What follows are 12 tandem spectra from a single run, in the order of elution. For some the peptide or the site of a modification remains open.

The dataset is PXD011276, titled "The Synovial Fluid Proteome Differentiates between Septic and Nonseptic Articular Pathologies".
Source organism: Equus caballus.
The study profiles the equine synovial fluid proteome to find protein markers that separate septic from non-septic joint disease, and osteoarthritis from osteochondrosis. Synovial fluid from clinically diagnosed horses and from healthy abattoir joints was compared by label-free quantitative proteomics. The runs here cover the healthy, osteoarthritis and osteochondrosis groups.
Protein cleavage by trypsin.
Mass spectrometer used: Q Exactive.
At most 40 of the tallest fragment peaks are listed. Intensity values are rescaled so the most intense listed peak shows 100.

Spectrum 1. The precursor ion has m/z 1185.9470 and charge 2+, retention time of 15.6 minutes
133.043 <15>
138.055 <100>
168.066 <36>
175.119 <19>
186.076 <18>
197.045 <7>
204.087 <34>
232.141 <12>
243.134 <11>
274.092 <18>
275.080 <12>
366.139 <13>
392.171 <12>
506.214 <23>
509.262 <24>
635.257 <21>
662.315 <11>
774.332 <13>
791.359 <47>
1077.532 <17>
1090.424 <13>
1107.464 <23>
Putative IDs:
  LEC[Carbamidomethyl]NGENDC[Carbamidomethyl]GDNSDERNC[Carbamidomethyl]GR (90%)
Precursor error: +5.9 ppm; Matched intensity: 40%; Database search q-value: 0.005; Taxon: Equus caballus; Residues whose order the peaks leave open: L1-E2, C3-D11, N12-D14
Fragment matches: y1 +R = 175.119 | y2 +G = 232.141 | y3 +C[Carbamidomethyl] = 392.171 | y4 +N = 506.214 | y5 +R = 662.315 | y6 +E = 791.359 | y9 +NSD = 1107.464 | b2 +LE = 243.134 | y6-NH3 = 774.332 | y9-NH3 = 1090.424 | imm C(cam) = 133.043

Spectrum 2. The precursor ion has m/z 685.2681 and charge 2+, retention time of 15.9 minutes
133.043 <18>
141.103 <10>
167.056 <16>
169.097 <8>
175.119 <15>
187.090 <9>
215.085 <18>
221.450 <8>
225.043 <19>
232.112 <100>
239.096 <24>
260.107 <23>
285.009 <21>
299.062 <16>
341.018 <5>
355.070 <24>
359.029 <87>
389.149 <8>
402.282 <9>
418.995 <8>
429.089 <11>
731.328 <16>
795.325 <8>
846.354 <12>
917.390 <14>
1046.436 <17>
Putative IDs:
  C[Carbamidomethyl]VEADC[Carbamidomethyl]GQM[Oxidation]QR (90%)
Precursor error: -0.3 ppm; Matched intensity: 44%; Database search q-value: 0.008; Taxon: Equus caballus; Residues whose order the peaks leave open: C1-V2, A4-D5, C6-Q10
Fragment matches: y1 +R = 175.119 | y6 = 795.325 | b2 +C[Carbamidomethyl]V = 260.107 | b3 +E = 389.149 | y6-CH4SO = 731.328 | y7-CH4SO = 846.354 | y8-CH4SO = 917.390 | y9-CH4SO = 1046.436 | a1 = 133.043 | a2 = 232.112

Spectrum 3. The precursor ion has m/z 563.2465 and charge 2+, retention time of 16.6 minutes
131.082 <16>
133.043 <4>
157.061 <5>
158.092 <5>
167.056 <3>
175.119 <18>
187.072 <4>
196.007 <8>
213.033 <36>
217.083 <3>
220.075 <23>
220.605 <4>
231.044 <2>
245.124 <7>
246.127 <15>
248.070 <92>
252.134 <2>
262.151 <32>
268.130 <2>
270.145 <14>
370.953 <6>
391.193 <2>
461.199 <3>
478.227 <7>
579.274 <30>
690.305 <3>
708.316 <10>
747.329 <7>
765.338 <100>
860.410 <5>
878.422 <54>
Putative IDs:
  SC[Carbamidomethyl]IGETSESR (99%)
Precursor error: +1.5 ppm; Matched intensity: 78%; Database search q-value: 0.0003; Taxon: Equus caballus; Residues whose order the peaks leave open: S1-C2
Fragment matches: y1 +R = 175.119 | y2 +S = 262.151 | y3 +E = 391.193 | y4 +S = 478.227 | y5 +T = 579.274 | y6 +E = 708.316 | y7 +G = 765.338 | y8 +I = 878.422 | b2 +SC[Carbamidomethyl] = 248.070 | y1-NH3 = 158.092 | y2-NH3 = 245.124 | y4-NH3 = 461.199 | y6-H2O = 690.305 | y7-H2O = 747.329 | y8-H2O = 860.410 | a2 = 220.075 | internal GE = 187.072 | internal SE = 217.083 | imm C(cam) = 133.043

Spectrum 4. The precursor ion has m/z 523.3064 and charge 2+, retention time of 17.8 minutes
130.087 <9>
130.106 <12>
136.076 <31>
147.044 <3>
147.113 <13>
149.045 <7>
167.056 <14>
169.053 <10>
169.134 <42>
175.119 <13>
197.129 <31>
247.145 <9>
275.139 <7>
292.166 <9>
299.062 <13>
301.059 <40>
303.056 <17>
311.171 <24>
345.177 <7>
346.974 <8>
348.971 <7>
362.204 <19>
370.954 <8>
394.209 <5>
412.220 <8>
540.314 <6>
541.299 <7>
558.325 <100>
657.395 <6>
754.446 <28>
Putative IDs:
  YKPVPVNTK (99%)
Precursor error: +1.4 ppm; Matched intensity: 68%; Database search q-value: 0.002; Taxon: Equus caballus; Residues whose order the peaks leave open: Y1-K2, P5-V6, N7-T8
Fragment matches: y1 +K = 147.113 | y3 +NT = 362.204 | y5 +PV = 558.325 | y6 +V = 657.395 | y7 +P = 754.446 | b2 +YK = 292.166 | y1-NH3 = 130.087 | y3-NH3 = 345.177 | y5-H2O = 540.314 | y5-NH3 = 541.299 | b2-NH3 = 275.139 | internal PV-CO = 169.134 | internal PV = 197.129 | internal PVN = 311.171 | internal PVNT = 412.220 | imm Y = 136.076

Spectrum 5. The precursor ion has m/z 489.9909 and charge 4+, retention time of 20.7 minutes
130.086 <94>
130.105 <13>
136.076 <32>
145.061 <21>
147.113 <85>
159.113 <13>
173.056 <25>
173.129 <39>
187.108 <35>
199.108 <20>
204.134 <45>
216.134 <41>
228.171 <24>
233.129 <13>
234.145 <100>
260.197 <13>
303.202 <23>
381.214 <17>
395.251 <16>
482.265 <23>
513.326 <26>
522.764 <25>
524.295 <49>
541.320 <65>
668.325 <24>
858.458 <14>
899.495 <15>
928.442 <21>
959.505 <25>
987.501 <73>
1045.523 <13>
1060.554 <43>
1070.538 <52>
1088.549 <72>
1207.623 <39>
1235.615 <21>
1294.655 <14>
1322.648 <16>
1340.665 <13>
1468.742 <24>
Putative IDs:
  DGGGASLAEYHSKASEHLK (60%)
  another sequence or form (40%)
Fragment matches: y1 +K = 147.113 | y2 +L = 260.197 | y8 = 899.495 | b2 +DG = 173.056 | y1-NH3 = 130.086 | a2 = 145.061 | imm Y = 136.076

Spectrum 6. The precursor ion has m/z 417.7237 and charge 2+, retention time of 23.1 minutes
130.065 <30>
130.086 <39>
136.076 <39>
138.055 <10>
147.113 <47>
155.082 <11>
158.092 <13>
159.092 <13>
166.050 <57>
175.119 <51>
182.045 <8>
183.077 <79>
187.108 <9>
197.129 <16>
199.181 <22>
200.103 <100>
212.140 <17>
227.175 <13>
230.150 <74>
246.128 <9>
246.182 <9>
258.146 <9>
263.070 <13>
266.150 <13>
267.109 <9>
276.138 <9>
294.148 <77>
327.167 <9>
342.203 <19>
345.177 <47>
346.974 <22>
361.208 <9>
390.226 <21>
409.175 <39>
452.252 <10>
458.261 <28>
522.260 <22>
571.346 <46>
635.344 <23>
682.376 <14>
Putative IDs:
  AQLIDM[Oxidation]K (99%)
Precursor error: +1.4 ppm; Matched intensity: 59%; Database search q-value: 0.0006; Taxon: Equus caballus; Residues whose order the peaks leave open: A1-Q2
Fragment matches: y1 +K = 147.113 | y2 +M[Oxidation] = 294.148 | y3 +D = 409.175 | y4 +I = 522.260 | y5 +L = 635.344 | b2 +AQ = 200.103 | y1-NH3 = 130.086 | y2-CH4SO = 230.150 | y2-H2O = 276.138 | y3-CH4SO = 345.177 | y4-CH4SO = 458.261 | y5-CH4SO = 571.346 | b2-NH3 = 183.077 | internal LID = 342.203

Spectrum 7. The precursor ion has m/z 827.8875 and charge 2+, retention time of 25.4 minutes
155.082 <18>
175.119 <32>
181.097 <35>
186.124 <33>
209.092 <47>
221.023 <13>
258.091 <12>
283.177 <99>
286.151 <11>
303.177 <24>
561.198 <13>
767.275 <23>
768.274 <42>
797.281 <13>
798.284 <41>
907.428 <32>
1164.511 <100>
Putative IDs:
  [Gln->pyro-Glu]-QPPGKPC[Carbamidomethyl]PGSAYEQR (90%)
Precursor error: +2.1 ppm; Matched intensity: 75%; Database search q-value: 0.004; Taxon: Equus caballus; Residues whose order the peaks leave open: Q1-P2, P3-K5, P6-C7, P8-E13
Fragment matches: y1 +R = 175.119 | y2 +Q = 303.177 | y8 = 907.428 | y10 +PC[Carbamidomethyl] = 1164.511 | b2 +[Gln->pyro-Glu]-QP = 209.092 | y2-NH3 = 286.151 | a2 = 181.097 | internal PG = 155.082 | internal GK = 186.124 | internal PC[Carbamidomethyl] = 258.091 | internal PGK = 283.177

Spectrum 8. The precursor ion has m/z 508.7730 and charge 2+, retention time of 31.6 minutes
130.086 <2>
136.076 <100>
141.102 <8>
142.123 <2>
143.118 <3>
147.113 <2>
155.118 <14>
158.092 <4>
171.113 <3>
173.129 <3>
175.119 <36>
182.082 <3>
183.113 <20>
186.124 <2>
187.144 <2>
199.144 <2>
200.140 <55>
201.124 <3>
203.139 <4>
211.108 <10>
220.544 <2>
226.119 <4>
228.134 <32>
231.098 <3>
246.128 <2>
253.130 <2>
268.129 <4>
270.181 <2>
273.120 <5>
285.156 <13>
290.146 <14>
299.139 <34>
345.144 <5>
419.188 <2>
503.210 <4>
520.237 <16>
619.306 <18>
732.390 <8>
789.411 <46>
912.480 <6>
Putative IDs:
  NLGLVTEDR (99%)
Precursor error: +1.6 ppm; Matched intensity: 61%; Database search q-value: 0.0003; Taxon: Equus caballus; Residues whose order the peaks leave open: N1-L2
Fragment matches: y1 +R = 175.119 | y2 +D = 290.146 | y3 +E = 419.188 | y4 +T = 520.237 | y5 +V = 619.306 | y6 +L = 732.390 | y7 +G = 789.411 | b2 +NL = 228.134 | b3 +G = 285.156 | y1-NH3 = 158.092 | y2-NH3 = 273.120 | y4-NH3 = 503.210 | b2-NH3 = 211.108 | b3-NH3 = 268.129 | a2 = 200.140 | internal LG-CO = 143.118 | internal LG = 171.113 | internal VT-CO = 173.129 | internal VT-H2O = 183.113 | internal VT = 201.124 | internal TE = 231.098 | internal GLV = 270.181

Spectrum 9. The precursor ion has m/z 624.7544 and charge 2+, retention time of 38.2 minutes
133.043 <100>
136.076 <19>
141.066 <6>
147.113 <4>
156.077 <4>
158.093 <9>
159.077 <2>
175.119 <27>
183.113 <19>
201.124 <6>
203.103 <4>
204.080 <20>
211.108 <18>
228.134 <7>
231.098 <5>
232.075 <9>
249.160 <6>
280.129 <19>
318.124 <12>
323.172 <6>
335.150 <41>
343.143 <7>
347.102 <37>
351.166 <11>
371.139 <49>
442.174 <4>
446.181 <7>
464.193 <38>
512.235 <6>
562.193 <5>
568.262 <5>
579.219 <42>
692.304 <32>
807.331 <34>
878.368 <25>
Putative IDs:
  [Gln->pyro-Glu]-QVC[Carbamidomethyl]ADIDEC[Carbamidomethyl]R (99%)
Precursor error: +2.5 ppm; Matched intensity: 83%; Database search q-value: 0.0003; Taxon: Equus caballus; Residues whose order the peaks leave open: Q1-V2
Fragment matches: y1 +R = 175.119 | y2 +C[Carbamidomethyl] = 335.150 | y3 +E = 464.193 | y4 +D = 579.219 | y5 +I = 692.304 | y6 +D = 807.331 | y7 +A = 878.368 | b2 +[Gln->pyro-Glu]-QV = 211.108 | b3 +C[Carbamidomethyl] = 371.139 | b4 +A = 442.174 | y1-NH3 = 158.093 | y2-NH3 = 318.124 | y3-H2O = 446.181 | y4-NH3 = 562.193 | a2 = 183.113 | a3 = 343.143 | internal C[Carbamidomethyl]A-CO = 204.080 | internal C[Carbamidomethyl]A = 232.075 | internal C[Carbamidomethyl]AD = 347.102 | imm C(cam) = 133.043

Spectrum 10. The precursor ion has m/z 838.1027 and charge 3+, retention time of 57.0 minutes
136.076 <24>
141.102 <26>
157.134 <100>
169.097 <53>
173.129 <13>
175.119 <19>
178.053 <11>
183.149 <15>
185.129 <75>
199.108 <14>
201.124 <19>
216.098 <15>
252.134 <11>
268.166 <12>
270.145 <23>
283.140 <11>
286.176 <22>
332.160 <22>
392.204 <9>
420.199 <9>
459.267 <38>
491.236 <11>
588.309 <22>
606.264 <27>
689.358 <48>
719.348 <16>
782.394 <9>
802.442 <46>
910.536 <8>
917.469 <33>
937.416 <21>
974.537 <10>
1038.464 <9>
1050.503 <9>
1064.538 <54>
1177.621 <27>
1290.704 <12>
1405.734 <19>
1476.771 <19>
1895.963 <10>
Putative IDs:
  AITPAYPANHADIIFDITEGNLR (99%)
Precursor error: +4.2 ppm; Matched intensity: 83%; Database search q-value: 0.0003; Taxon: Equus caballus; Residues whose order the peaks leave open: A1-I2, P4-Y6, P7-H10, G20-L22
Fragment matches: y1 +R = 175.119 | y4 +GNL = 459.267 | y5 +E = 588.309 | y6 +T = 689.358 | y7 +I = 802.442 | y8 +D = 917.469 | y9 +F = 1064.538 | y10 +I = 1177.621 | y11 +I = 1290.704 | y12 +D = 1405.734 | y13 +A = 1476.771 | y17 = 1895.963 | b2 +AI = 185.129 | b3 +T = 286.176 | b3-H2O = 268.166 | a2 = 157.134 | internal PA-CO = 141.102 | internal PA = 169.097 | internal TP = 199.108 | internal TPA-H2O = 252.134 | internal TPA = 270.145 | internal PAN = 283.140 | internal PAY = 332.160 | internal PANH = 420.199 | internal PANHA = 491.236 | internal PANHAD = 606.264 | imm Y = 136.076

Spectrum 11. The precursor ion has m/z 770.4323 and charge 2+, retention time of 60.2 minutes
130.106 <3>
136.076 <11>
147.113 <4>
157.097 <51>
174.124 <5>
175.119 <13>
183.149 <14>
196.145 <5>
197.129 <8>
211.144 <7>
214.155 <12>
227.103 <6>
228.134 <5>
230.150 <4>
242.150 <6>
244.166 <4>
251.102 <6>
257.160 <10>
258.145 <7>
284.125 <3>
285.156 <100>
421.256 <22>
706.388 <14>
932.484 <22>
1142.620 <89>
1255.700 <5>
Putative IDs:
  GVQIPLPEGIDFVR (99%)
Precursor error: +2.8 ppm; Matched intensity: 87%; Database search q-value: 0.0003; Taxon: Equus caballus; Residues whose order the peaks leave open: G1-V2, P5-L6, P7-E8, G9-D11, F12-V13
Fragment matches: y1 +R = 175.119 | y3 +FV = 421.256 | y6 +GID = 706.388 | y8 +PE = 932.484 | y10 +PL = 1142.620 | y11 +I = 1255.700 | b2 +GV = 157.097 | b3 +Q = 285.156 | a3 = 257.160 | internal IP-CO = 183.149 | internal IP = 211.144 | internal QI-CO = 214.155 | internal PE = 227.103 | internal VQ = 228.134 | internal QI = 242.150 | internal PEG = 284.125

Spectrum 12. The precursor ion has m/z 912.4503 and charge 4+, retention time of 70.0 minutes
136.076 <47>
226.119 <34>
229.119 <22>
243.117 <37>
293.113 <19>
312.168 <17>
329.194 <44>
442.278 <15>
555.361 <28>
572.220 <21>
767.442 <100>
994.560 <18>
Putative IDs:
  VEYELSEEGDEPQYLDLPSTATSVNIPDLLPGR (60%)
  another sequence or form (40%)
Fragment matches: y3 +PGR = 329.194 | y4 +L = 442.278 | y5 +L = 555.361 | y7 +PD = 767.442 | y9 +NI = 994.560 | b2 +VE = 229.119 | y3-NH3 = 312.168 | internal PQ = 226.119 | internal EY = 293.113 | imm Y = 136.076